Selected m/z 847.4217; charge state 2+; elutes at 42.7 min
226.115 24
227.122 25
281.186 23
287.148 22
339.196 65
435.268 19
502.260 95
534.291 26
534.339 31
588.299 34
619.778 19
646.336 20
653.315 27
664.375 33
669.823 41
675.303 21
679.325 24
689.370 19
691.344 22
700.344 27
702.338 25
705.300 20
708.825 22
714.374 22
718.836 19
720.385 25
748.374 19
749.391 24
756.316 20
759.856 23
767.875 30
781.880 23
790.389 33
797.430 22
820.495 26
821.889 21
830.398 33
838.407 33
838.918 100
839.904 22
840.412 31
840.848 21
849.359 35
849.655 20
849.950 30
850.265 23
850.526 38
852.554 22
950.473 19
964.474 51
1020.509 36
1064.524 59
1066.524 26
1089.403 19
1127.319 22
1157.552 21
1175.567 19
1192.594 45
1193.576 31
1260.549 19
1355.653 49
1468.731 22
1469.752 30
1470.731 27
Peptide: PQLYQTDQGEVFLR
Est. probability: 0.85
Alternatives: none
Error: -10.8 ppm
Matched intensity: 37%
Bond coverage: 7 of 13
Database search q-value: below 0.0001
Stretches of unproven order: P1-Q2, T6-Q8, G9-E10, F12-R14
Fragment annotation: 435.268 y3 +FLR, 534.339 y4 +V, 720.385 y6 +GE, 1064.524 y9 +TDQ, 1192.594 y10 +Q, 1355.653 y11 +Y, 1468.731 y12 +L, 226.115 b2 +PQ, 339.196 b3 +L, 502.260 b4 +Y, 1175.567 y10-NH3, 588.299 y10-NH3²⁺, 669.823 y11-NH3²⁺, 790.389 y13-NH3²⁺, 838.407 p-H2O²⁺, 838.918 p-NH3²⁺

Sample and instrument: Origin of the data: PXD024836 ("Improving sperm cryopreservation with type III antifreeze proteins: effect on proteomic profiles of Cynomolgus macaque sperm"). Sample details: organism: Macaca fascicularis; material: sperm. The digestion used trypsin. Instrument of acquisition: timsTOF Pro.